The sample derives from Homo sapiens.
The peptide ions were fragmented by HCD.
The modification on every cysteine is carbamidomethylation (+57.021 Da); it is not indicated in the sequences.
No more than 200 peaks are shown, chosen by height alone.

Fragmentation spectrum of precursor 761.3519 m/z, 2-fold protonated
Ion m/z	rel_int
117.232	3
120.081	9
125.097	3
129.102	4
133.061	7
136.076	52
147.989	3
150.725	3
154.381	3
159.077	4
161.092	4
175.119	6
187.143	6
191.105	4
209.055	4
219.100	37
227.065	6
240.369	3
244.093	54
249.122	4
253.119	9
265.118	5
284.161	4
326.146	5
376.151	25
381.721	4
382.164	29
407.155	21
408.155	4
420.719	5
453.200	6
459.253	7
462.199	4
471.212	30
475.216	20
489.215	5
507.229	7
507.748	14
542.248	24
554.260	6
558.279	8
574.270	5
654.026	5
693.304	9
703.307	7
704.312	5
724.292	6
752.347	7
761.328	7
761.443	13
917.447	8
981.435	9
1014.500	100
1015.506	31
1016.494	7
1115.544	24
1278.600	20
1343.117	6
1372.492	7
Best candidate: DQYTPTIEDFHR
P(correct): 0.99
Mods: none | Molecular formula: C67H96N18O23 | Mass error: -0.2 ppm | Share of listed intensity explained: 53% | From protein: GTP-binding protein Rhes (RASD2, Q96D21) | Observed mass: 1520.689 Da
Peak assignments: 120.081 -> imm(F), 136.076 -> imm(Y), 175.119 -> y_1, 227.065 -> b_2-NH3, 244.093 -> b_2, 265.118 -> YT internal, 407.155 -> b_3, 408.155 -> b_3 isotope, 459.253 -> y_3, 507.748 -> y_8++, 558.279 -> y_9++, 574.270 -> y_4, 703.307 -> y_5, 704.312 -> y_5 isotope, 752.347 -> p-H2O++, 917.447 -> y_7, 1014.500 -> y_8, 1015.506 -> y_8 isotope, 1115.544 -> y_9, 1278.600 -> y_10